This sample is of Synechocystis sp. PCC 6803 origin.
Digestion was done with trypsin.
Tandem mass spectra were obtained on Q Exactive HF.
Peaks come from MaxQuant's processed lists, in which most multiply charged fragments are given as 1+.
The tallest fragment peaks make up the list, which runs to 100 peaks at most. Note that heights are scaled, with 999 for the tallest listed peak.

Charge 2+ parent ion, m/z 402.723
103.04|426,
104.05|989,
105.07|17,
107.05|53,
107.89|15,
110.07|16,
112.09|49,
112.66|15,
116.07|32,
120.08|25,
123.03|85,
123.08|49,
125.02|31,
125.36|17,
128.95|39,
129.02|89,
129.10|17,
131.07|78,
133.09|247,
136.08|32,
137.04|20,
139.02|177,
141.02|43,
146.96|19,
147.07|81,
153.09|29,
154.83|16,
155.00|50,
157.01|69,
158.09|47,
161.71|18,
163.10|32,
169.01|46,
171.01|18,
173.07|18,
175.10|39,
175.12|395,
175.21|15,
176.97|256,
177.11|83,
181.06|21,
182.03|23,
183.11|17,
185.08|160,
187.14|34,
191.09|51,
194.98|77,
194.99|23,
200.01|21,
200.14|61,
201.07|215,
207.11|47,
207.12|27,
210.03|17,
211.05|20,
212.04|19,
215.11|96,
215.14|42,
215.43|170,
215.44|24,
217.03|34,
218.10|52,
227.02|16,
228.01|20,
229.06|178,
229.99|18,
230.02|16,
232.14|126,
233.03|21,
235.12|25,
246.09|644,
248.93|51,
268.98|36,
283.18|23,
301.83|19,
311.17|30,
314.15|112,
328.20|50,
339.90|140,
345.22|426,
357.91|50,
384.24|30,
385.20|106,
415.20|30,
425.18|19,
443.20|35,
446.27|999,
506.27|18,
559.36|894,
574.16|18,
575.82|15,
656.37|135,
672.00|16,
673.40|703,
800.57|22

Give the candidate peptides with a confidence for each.
MNITIGR
How sure: 0.99

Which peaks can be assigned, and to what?
175.12 → y(1) +R
232.14 → y(2) +G
345.22 → y(3) +I
446.27 → y(4) +T
559.36 → y(5) +I
673.40 → y(6) +N
246.09 → b(2) +MN
158.09 → y(1)-NH3
215.11 → y(2)-NH3
328.20 → y(3)-NH3
656.37 → y(6)-NH3
229.06 → b(2)-NH3
443.20 → b(4)-NH3
218.10 → a(2)
187.14 → internal IT-CO
215.14 → internal IT
104.05 → imm M
112.09 → imm R-NH3

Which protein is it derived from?
IMP dehydrogenase subunit (guaB, P73853), residues 1 to 7.

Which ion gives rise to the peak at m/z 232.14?
mz=232.14; ion=y(2); description=the last 2 residues (GR), charge 1+

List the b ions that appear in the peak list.
b2.